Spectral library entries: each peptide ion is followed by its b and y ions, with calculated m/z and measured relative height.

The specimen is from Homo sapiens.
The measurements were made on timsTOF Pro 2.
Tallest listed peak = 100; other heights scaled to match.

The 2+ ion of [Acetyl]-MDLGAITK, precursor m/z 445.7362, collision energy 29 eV
(248.160, 37) (y2)
(289.085, 46) (b2)
(361.245, 63) (y3)
(459.191, 61) (b4)
(489.303, 45) (y5)
(602.387, 32) (y6)
(717.414, 100) (y7)

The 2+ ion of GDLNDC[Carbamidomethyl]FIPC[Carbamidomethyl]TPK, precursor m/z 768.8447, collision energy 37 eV
(244.166, 21) (y2)
(345.213, 16) (y3)
(515.210, 16) (b5)
(602.297, 100) (y5)
(675.240, 10) (b6)
(715.381, 25) (y6)
(822.309, 24) (b7)
(862.449, 17) (y7)
(935.393, 11) (b8)
(1022.480, 31) (y8)
(1137.507, 11) (y9)
(1192.476, 9) (b10)
(1251.550, 12) (y10)

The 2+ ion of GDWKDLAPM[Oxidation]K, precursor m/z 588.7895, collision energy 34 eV
(487.230, 100) (b4)
(575.322, 84) (y5)
(602.257, 84) (b5)
(690.349, 56) (y6)
(715.341, 82) (b6)
(1030.466, 44) (b9)

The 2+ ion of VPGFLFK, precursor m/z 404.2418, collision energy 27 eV
(294.181, 42) (y2)
(407.265, 56) (y3)
(554.334, 75) (y4)
(611.355, 43) (y5)
(708.408, 100) (y6)

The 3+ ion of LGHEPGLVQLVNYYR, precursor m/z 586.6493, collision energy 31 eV
(615.289, 73) (y4)
(661.367, 79) (y11²⁺)
(704.373, 51) (b7)
(714.357, 91) (y5)
(803.441, 97) (b8)
(931.500, 80) (b9)
(955.500, 100) (y7)

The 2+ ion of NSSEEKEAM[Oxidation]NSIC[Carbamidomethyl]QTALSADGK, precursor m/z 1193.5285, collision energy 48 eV
(477.230, 96) (y5)
(590.314, 100) (y6)
(804.337, 99) (b7)
(1022.410, 74) (b9)
(1250.604, 48) (y12)

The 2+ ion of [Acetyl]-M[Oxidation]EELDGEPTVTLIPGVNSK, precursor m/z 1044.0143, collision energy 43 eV
(319.096, 40) (b2)
(348.188, 21) (y3)
(448.138, 36) (b3)
(561.222, 56) (b4)
(601.330, 100) (y6)
(676.249, 29) (b5)
(714.414, 30) (y7)
(733.271, 34) (b6)
(827.499, 28) (y8)
(862.313, 32) (b7)
(928.546, 18) (y9)
(1225.715, 27) (y12)
(1486.698, 27) (b13)